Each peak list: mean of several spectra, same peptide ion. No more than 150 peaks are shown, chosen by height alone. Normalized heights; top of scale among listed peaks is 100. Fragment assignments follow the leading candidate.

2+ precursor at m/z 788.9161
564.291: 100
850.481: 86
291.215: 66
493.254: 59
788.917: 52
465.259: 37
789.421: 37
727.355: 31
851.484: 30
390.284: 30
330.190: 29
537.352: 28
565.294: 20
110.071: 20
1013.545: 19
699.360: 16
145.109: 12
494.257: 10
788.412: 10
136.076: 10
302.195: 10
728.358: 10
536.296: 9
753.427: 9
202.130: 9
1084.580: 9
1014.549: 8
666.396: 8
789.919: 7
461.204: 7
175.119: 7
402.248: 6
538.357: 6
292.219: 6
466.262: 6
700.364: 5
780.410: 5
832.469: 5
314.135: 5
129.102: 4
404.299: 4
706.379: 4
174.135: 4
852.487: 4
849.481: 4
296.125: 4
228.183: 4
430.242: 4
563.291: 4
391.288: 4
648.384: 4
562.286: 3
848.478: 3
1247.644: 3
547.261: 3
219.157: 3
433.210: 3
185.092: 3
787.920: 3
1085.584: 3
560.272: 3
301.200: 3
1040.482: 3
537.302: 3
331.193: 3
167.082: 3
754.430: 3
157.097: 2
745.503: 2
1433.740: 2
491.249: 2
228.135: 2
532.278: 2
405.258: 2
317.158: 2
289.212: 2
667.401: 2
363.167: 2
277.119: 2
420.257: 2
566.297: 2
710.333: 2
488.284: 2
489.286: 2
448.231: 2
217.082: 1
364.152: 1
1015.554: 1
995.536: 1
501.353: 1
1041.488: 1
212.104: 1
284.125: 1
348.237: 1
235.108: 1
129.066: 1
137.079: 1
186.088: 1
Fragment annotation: 291.215 is y1 | 390.284 is y2 | 537.352 is y3 | 666.396 is y4 | 753.427 is y5 | 850.481 is y6 | 1013.545 is y7 | 1084.580 is y8 | 1247.644 is y9 | 202.130 is b1 | 330.190 is b2 | 493.254 is b3 | 564.291 is b4 | 727.355 is b5 | 1040.482 is b8 | 648.384 is y4-H2O | 832.469 is y6-H2O | 995.536 is y7-H2O | 547.261 is b4-NH3 | 710.333 is b5-NH3 | 174.135 is a1 | 302.195 is a2 | 465.259 is a3 | 536.296 is a4 | 699.360 is a5 | 780.410 is precursor-NH3^2 | 788.917 is precursor^2 | 157.097 is internal PS-CO | 167.082 is internal PS-H2O | 185.092 is internal PS | 217.082 is internal SE | 235.108 is internal YA | 277.119 is internal EF | 296.125 is internal PSE-H2O | 314.135 is internal PSE | 363.167 is internal QYA | 364.152 is internal SEF | 461.204 is internal PSEF | 560.272 is internal PSEFV | 136.076 is imm. Y | 145.109 is intact tag | 137.079 is imm. Y 13C | 292.219 is y1 13C | 331.193 is b2 13C | 391.288 is y2 13C | 466.262 is a3 13C | 494.257 is b3 13C | 537.302 is a4 13C | 538.357 is y3 13C | 565.294 is b4 13C | 566.297 is b4 13C2 | 667.401 is y4 13C | 700.364 is a5 13C | 728.358 is b5 13C | 754.430 is y5 13C | 789.421 is precursor^2 13C | 789.919 is precursor^2 13C2 | 851.484 is y6 13C | 852.487 is y6 13C2 | 1014.549 is y7 13C | 1015.554 is y7 13C2 | 1041.488 is b8 13C | 1085.584 is y8 13C
Candidate: [iTRAQ4plex]-GQYAYPSEFVK[iTRAQ4plex]
Confidence in the match: confident, 99%
Elemental formula: C69[13C]6H109N15[15N]2O20; Bond coverage: 10 of 10; Stretches of unproven order: none

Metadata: This one is from Plasmodium falciparum. Tandem mass spectra were obtained by HCD.